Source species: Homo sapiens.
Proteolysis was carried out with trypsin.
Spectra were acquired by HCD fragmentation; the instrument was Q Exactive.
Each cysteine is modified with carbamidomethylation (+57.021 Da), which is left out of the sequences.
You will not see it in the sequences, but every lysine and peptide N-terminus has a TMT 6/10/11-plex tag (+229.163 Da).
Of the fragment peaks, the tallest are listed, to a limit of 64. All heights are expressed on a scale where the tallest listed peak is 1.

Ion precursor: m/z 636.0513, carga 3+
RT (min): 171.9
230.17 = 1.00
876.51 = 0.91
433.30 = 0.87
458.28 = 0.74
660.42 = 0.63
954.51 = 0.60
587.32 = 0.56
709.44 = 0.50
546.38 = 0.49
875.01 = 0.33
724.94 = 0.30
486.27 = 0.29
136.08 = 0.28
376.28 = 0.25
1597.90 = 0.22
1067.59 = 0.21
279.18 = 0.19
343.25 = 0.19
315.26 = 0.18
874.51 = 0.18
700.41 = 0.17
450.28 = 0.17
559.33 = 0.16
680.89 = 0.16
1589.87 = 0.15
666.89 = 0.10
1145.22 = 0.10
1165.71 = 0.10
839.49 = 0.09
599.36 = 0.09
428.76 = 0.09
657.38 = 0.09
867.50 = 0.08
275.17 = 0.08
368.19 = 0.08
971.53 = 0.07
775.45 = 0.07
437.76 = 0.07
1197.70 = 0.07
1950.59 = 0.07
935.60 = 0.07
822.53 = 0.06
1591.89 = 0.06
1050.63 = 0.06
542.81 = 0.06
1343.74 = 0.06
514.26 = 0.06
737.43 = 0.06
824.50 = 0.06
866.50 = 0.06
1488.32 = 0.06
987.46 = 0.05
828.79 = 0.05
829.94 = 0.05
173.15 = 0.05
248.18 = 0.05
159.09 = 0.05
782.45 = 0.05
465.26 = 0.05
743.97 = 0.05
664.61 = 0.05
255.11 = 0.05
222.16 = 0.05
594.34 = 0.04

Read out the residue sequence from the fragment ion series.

The 3+ precursor ion, m/z 636.0513, has neutral mass 1905.132 Da.

The y ions, taken from the C-terminus, build up from water plus a proton (19.018):
y1 376.28: +357.26 = K(+229.16)
y2 433.30: +57.02 = G
y3 546.38: +113.08 = L/I
y4 709.44: +163.06 = Y
y5 822.53: +113.09 = L/I
y6 935.60: +113.07 = L/I
y7 1050.63: +115.03 = D
How far from the last y ion to MH+? 855.51 = residues not identified by this step

b series, N-terminal end first, starting from the mass of a proton (1.007):
b1 343.25: +342.24 = L/I with the terminal +229.16
b2 458.28: +115.03 = D
b3 587.32: +129.04 = E
b4 700.41: +113.09 = L/I
b6 971.53: +271.12 = maybe D + R; order not shown
b8 1197.70: +226.17 = tentatively L/I + L/I

b 700.41 plus y 1050.63 differs from the neutral mass plus two protons by 156.11 = R

Matched to IDEIRDLLYIGK, 1905.134 Da calc. Telling L from I takes more than these masses.

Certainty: 99%
Ions assigned: 230.17 (tag ion); 433.30 (y2); 458.28 (b2); 660.42 (y9++); 954.51 (b6-NH3); 587.32 (b3); 709.44 (y4); 546.38 (y3); 724.94 (y10++); 486.27 (b6++); 136.08 (Imm-Y); 376.28 (y1); 1067.59 (b7-NH3); 343.25 (b1); 315.26 (a1); 700.41 (b4); 559.33 (a3); 680.89 (b9++); 599.36 (b8++); 428.76 (b5++); 971.53 (b6); 1197.70 (b8); 935.60 (y6); 822.53 (y5); 1050.63 (y7); 542.81 (b7++); 1343.74 (b9-NH3); 514.26 (int DEIR); 737.43 (b10++); 782.45 (y11++)